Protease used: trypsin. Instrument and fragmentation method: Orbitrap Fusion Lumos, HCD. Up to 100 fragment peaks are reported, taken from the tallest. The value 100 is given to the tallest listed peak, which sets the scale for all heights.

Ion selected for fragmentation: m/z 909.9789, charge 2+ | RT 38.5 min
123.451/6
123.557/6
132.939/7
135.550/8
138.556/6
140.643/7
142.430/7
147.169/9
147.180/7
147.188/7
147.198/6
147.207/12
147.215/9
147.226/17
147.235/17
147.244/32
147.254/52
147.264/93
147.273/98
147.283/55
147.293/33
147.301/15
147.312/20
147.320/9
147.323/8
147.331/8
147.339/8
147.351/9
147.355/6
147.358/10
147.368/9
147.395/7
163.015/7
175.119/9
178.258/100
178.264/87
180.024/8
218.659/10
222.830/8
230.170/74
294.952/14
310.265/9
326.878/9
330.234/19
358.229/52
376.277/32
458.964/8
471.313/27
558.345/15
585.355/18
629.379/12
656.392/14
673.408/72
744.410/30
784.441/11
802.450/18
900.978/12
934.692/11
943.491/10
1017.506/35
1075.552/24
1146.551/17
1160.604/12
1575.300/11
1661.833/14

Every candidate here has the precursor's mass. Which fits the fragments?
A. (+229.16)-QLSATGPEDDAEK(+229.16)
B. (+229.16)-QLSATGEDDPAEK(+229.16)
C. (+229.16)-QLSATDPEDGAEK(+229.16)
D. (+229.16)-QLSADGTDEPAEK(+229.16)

D, that is, (+229.16)-QLSADGTDEPAEK(+229.16). Tally of matched b and y ions: 5 for A, 7 for B, 5 for C and 11 for D.

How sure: confident
Fragment assignments: 230.170 -> cleaved tag | 673.408 -> y4 | 358.229 -> b1 | 1017.506 -> b8 | 376.277 -> y1 | 744.410 -> b5 | 471.313 -> b2 | 1075.552 -> y8 | 330.234 -> a1 | 802.450 -> y5 | 1146.551 -> b9 | 558.345 -> b3 | 629.379 -> b4 | 900.978 -> prec-H2O++ | 784.441 -> y5-H2O